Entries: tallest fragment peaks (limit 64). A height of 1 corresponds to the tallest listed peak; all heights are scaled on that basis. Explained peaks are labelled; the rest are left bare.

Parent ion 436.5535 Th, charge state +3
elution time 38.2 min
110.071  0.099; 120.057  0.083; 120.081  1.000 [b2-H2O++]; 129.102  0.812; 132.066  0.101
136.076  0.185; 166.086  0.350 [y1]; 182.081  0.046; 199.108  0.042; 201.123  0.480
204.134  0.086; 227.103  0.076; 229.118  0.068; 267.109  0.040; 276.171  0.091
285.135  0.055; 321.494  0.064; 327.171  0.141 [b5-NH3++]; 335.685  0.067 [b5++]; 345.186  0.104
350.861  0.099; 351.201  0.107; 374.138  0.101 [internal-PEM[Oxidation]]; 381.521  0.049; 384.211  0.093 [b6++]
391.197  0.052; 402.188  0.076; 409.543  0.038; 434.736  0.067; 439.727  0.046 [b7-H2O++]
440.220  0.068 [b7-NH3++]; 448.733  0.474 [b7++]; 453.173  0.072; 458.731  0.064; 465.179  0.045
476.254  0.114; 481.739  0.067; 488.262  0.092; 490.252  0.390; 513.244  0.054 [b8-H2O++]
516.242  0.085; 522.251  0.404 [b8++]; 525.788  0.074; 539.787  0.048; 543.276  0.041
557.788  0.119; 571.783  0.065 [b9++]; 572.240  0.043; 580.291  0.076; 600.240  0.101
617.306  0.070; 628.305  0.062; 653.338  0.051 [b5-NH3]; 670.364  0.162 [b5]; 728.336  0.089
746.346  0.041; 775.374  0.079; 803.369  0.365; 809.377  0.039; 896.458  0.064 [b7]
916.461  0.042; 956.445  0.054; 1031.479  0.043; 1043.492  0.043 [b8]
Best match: KQREQPEM[Oxidation]VF
Assignment confidence: 0.99
Modifications: oxidation on M8 | Formula: C56H90N16O18S | Monoisotopic mass: 1306.6340 Da | Explained intensity: 38% | Backbone bonds with an ion: 5 of 9 | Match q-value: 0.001 | Protein match: Protein transport protein Sec24D (SEC24D, O94855) | Location: 991-1000 | Species: Homo sapiens | Order not fixed by the main ion series: K1-Q5

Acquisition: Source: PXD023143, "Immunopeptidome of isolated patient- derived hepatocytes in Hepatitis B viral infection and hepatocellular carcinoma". Material from Homo sapiens was analysed. Sample details: extract: HLA-I bound peptides (immunoprecipitation). Enzyme: none (no digestion step). Spectra were recorded on Orbitrap Fusion Lumos using HCD fragmentation.